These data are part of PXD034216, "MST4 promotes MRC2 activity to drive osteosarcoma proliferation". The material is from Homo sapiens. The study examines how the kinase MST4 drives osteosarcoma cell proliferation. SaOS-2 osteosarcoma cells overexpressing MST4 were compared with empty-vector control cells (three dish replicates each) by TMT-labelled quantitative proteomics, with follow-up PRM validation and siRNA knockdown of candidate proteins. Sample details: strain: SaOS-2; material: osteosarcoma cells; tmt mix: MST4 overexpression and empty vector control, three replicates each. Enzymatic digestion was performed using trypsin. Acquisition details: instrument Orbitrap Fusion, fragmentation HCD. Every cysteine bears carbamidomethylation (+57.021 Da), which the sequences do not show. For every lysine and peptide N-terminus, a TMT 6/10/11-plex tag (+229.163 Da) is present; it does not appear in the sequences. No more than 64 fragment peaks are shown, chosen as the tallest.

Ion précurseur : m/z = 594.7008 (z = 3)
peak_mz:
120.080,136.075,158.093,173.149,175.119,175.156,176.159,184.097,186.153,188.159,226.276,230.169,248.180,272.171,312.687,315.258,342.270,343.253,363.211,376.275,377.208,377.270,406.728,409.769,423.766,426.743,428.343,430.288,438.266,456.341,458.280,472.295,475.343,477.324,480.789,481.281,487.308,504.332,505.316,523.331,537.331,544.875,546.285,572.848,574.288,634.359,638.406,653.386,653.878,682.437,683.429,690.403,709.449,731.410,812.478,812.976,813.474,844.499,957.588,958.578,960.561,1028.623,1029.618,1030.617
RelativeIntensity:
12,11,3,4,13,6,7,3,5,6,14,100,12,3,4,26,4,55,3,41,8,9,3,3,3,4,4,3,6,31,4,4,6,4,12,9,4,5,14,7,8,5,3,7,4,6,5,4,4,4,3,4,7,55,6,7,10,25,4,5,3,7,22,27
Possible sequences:
1. KQMNLAYVK, probability 90%
Mods: only the fixed ones | Precursor mass error: -2.0 ppm | Matched intensity: 28% | Backbone bonds with an ion: 6 of 8 | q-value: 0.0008 | Protein match: Glycerol-3-phosphate dehydrogenase, mitochondrial (GPD2, P43304) | Organism: Homo sapiens | Neutral mass: 1781.081 Da | Order not fixed by the main ion series: K1-M3
Identified fragments:
  136.075 immonium Y
  230.169 intact tag
  376.275 y1
  423.766 b3^2
  475.343 y2
  480.789 b4^2
  537.331 b5^2
  572.848 b6^2
  638.406 y3
  709.449 y4
  960.561 b4